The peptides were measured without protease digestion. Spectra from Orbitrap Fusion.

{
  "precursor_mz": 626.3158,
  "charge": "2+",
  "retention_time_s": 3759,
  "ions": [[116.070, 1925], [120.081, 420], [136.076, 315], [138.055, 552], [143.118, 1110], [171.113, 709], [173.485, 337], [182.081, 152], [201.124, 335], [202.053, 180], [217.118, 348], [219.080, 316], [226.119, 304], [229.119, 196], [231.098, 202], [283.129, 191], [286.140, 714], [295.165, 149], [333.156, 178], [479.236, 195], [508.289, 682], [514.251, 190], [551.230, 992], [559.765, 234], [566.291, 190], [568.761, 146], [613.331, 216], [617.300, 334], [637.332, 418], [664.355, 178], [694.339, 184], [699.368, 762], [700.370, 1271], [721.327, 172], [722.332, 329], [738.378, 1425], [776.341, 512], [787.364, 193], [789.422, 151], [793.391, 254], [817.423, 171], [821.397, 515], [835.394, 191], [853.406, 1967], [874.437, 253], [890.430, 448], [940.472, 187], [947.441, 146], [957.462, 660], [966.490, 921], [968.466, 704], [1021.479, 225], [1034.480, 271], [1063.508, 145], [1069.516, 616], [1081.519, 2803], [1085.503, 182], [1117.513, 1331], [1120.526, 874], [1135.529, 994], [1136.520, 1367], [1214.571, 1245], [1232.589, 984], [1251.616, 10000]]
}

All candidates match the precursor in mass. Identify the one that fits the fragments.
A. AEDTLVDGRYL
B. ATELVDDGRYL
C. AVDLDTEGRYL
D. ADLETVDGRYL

Candidate C.

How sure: confident, 99%
Explained peaks:
1251.616 p
1081.519 y9
853.406 y7
738.378 y6
143.118 a2
966.490 y8
1120.526 b10
286.140 b3
171.113 b2
508.289 y4
957.462 b9
637.332 y5
136.076 imm Y
479.236 b9 2+
835.394 y7-H2O
514.251 b5
295.165 y2
1063.508 y9-H2O